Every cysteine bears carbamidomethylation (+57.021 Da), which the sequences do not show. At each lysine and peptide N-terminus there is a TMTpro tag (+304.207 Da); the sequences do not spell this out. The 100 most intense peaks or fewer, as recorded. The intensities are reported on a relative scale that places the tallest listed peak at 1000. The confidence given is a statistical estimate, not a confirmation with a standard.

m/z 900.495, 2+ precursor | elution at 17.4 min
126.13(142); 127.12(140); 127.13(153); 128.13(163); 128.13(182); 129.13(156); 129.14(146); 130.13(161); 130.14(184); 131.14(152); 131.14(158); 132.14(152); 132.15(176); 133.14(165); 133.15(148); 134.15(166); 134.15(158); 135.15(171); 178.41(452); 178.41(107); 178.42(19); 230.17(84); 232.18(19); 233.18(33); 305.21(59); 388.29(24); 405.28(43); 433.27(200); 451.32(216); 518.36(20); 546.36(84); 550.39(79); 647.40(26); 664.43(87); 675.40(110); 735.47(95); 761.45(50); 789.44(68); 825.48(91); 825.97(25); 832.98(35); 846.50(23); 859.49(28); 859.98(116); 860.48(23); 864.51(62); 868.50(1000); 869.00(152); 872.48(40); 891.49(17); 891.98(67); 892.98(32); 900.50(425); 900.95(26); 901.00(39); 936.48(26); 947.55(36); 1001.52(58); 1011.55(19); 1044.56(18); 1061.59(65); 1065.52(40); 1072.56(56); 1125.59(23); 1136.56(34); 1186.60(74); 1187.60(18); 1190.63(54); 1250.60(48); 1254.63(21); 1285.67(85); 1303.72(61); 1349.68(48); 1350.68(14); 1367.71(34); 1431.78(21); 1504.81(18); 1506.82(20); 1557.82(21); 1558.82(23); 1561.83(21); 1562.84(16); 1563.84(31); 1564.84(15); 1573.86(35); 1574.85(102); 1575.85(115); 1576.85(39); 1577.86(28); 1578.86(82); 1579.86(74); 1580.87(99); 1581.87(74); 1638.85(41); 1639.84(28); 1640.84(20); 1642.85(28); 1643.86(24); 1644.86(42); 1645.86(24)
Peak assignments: 451.32 = y(1) +K, 550.39 = y(2) +V, 664.43 = y(3) +N, 735.47 = y(4) +A, 864.51 = y(5) +E, 1011.55 = y(6) +M(+15.99), 1125.59 = y(7) +N, 1254.63 = y(8) +E, 1367.71 = y(9) +L, 433.27 = b(1) +Q, 546.36 = b(2) +L, 675.40 = b(3) +E, 789.44 = b(4) +N, 936.48 = b(5) +M(+15.99), 1065.52 = b(6) +E, 1136.56 = b(7) +A, 1250.60 = b(8) +N, 1349.68 = b(9) +V, 846.50 = y(5)-18, 947.55 = y(6)-64, 1061.59 = y(7)-64, 1190.63 = y(8)-64, 1303.72 = y(9)-64, 872.48 = b(5)-64, 1001.52 = b(6)-64, 1072.56 = b(7)-64, 1186.60 = b(8)-64, 1285.67 = b(9)-64, 405.28 = a(1), 518.36 = a(2), 647.40 = a(3), 761.45 = a(4), 868.50 = precursor-64^2+, 891.49 = precursor-18^2+, 891.98 = precursor-17^2+, 900.50 = precursor^2+, 305.21 = tag ion, 126.13 = reporter, 127.12 = reporter, 127.13 = reporter, 128.13 = reporter, 128.13 = reporter, 129.13 = reporter, 129.14 = reporter, 130.13 = reporter, 130.14 = reporter, 131.14 = reporter, 131.14 = reporter, 132.14 = reporter, 132.15 = reporter, 133.14 = reporter, 133.15 = reporter, 134.15 = reporter, 134.15 = reporter, 135.15 = reporter, 869.00 = precursor-64^2+ isotope, 901.00 = precursor^2+ isotope, 1187.60 = b(8)-64 isotope, 1350.68 = b(9) isotope
ID: QLENM(+15.99)EANVK - confident, 99%
Modifications: oxidation on M5
Chemical formula: C64[13C]14H132N16[15N]4O25S
Share of listed intensity explained: 75%
Bonds covered: 9 of 9
Source protein: Cyclin-T1 (CCNT1, O60563)
Residues: 406-415
Precursor neutral mass: 1798.975 Da

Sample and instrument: Source organism: Homo sapiens. Peptides were produced with trypsin as the protease. MS instrument: Orbitrap Fusion Lumos | fragmentation: HCD.